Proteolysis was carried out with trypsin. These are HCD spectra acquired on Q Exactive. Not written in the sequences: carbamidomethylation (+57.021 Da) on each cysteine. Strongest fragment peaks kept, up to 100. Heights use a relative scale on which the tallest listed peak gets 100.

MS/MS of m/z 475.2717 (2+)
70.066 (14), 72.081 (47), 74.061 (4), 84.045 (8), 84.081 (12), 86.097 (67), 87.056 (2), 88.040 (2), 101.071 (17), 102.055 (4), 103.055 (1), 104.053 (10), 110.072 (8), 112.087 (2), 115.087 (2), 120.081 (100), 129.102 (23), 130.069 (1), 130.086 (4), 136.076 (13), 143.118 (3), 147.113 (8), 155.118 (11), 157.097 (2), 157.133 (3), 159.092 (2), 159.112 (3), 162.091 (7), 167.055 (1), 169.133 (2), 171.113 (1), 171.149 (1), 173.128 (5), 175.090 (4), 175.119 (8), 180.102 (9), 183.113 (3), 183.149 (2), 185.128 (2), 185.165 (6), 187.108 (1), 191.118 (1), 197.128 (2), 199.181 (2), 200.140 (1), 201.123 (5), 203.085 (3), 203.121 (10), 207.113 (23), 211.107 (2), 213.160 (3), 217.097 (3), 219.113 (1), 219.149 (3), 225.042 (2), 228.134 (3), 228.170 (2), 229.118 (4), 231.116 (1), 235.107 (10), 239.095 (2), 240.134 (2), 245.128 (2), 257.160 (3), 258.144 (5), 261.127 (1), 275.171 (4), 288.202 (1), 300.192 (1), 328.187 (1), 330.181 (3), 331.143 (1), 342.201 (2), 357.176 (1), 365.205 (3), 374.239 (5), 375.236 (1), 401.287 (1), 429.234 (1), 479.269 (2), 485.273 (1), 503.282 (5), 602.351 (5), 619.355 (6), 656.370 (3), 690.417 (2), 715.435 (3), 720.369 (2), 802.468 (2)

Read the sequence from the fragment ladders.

A precursor at m/z 475.2717 with charge 2+ means a neutral mass of 948.529 Da.

y series read C-terminus first; origin at water plus a proton (19.018):
y1 147.113: +128.095 = K
y2 275.171: +128.058 = Q
y3 374.239: +99.068 = V
y4 503.282: +129.043 = E
y5 602.351: +99.069 = V
y6 715.435: +113.084 = L/I
y7 802.468: +87.033 = S
Beyond the last y ion, up to the whole peptide (MH+): 147.07 = F

Matched to FSLVEVQK, 948.528 Da calc. The ladders do not distinguish L from I.

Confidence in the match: high
Matched peaks: {"147.113": "y1", "275.171": "y2", "374.239": "y3", "503.282": "y4", "602.351": "y5", "715.435": "y6", "802.468": "y7", "235.107": "b2", "129.102": "y1-H2O", "130.086": "y1-NH3", "257.160": "y2-H2O", "258.144": "y2-NH3", "485.273": "y4-H2O", "217.097": "b2-H2O", "330.181": "b3-H2O", "207.113": "a2", "173.128": "internal SL-CO", "183.113": "internal SL-H2O", "185.165": "internal LV-CO", "200.140": "internal VQ-CO", "201.123": "internal SL", "211.107": "internal VE-H2O", "213.160": "internal LV", "228.134": "internal VQ", "229.118": "internal VE", "300.192": "internal SLV", "328.187": "internal VEV", "342.201": "internal LVE", "357.176": "internal EVQ", "429.234": "internal SLVE", "72.081": "imm. V", "84.045": "imm. E-H2O", "84.081": "imm. K-NH3", "86.097": "imm. L/I", "101.071": "imm. Q", "102.055": "imm. E", "120.081": "imm. F"}